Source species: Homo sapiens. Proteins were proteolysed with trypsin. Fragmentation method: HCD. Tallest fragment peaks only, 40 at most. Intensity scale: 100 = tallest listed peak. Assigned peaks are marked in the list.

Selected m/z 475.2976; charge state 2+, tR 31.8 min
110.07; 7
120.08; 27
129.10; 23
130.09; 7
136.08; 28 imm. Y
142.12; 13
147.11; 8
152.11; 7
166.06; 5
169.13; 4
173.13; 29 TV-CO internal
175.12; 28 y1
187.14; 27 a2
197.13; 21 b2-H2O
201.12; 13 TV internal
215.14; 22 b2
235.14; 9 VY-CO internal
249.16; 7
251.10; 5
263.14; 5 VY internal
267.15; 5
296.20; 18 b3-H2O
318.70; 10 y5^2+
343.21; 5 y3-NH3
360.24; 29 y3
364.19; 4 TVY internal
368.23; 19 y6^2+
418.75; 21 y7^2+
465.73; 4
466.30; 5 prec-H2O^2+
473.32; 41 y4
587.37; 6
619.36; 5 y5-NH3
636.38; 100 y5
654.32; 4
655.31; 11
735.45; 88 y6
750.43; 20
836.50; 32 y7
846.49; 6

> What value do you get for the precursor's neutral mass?
Multiplying (m/z − 1.00728) by 2 gives a neutral mass of 948.581 Da.

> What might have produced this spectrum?
* LTVYLGKR 0.99

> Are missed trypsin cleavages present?
Yes, 1; the enzyme did not cut after K7.

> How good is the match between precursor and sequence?
The calculated value is m/z 475.2951, and the resulting error is +5.3 ppm.

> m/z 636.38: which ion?
m/z 636.38 is labelled y5, which refers to the last 5 residues (YLGKR), charge 1+.

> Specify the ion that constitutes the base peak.
The signal at m/z 636.38 corresponds to y5, namely the last 5 residues (YLGKR), charge 1+.